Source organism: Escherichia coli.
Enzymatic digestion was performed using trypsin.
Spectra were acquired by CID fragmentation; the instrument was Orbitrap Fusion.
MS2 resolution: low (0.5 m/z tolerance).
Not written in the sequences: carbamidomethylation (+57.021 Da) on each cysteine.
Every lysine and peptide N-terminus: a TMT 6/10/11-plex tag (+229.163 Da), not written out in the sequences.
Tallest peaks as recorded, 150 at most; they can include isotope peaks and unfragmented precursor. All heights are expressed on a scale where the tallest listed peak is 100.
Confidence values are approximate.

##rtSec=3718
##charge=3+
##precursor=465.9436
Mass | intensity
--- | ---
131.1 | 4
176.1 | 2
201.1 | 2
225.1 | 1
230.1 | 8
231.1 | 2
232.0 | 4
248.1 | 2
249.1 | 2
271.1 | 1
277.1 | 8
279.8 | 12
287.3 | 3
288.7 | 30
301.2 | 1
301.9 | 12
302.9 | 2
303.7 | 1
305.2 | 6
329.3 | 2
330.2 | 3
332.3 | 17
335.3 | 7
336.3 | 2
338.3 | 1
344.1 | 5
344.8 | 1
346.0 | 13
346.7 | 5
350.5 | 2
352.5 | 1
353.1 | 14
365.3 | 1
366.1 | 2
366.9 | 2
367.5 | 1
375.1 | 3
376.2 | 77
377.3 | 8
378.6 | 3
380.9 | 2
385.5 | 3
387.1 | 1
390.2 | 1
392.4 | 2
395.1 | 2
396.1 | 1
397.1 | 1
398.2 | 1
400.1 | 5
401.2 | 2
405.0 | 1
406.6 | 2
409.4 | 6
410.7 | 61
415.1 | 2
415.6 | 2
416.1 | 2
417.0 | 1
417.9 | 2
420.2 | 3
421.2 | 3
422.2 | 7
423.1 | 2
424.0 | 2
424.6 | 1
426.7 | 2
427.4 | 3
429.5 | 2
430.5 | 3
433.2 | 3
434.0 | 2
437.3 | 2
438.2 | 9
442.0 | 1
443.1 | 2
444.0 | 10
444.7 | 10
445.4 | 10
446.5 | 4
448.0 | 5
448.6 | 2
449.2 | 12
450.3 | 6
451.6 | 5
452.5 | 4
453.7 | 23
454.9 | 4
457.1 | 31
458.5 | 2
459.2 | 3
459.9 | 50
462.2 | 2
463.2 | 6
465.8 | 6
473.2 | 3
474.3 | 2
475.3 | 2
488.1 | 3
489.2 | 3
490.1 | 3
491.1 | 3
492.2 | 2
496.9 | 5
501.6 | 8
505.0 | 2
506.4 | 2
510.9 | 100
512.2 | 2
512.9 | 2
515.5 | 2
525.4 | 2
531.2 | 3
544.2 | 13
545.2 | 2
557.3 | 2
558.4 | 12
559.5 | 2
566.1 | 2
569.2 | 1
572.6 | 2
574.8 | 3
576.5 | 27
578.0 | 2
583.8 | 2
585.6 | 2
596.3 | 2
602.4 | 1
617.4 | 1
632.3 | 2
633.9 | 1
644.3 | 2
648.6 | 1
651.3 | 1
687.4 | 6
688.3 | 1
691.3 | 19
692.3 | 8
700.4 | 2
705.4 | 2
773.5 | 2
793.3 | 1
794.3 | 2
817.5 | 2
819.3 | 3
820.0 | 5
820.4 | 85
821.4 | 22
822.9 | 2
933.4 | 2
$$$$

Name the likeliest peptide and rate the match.
AGWFELSK, 0.95

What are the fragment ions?
ion	m/z
y3++	288.7
a2	330.2
b4++	346.0
y4++	353.1
y1	376.2
y1 isotope	377.3
b5++	410.7
prec-H2O+++	459.9
y2	463.2
b7-H2O++	501.6
b7++	510.9
b3	544.2
b3 isotope	545.2
y3-H2O	558.4
y3-H2O isotope	559.5
y3	576.5
b4	691.3
b4 isotope	692.3
y4	705.4
b5	820.4
b5 isotope	821.4
b6	933.4

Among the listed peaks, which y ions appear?
y1, y2, y3 and y4.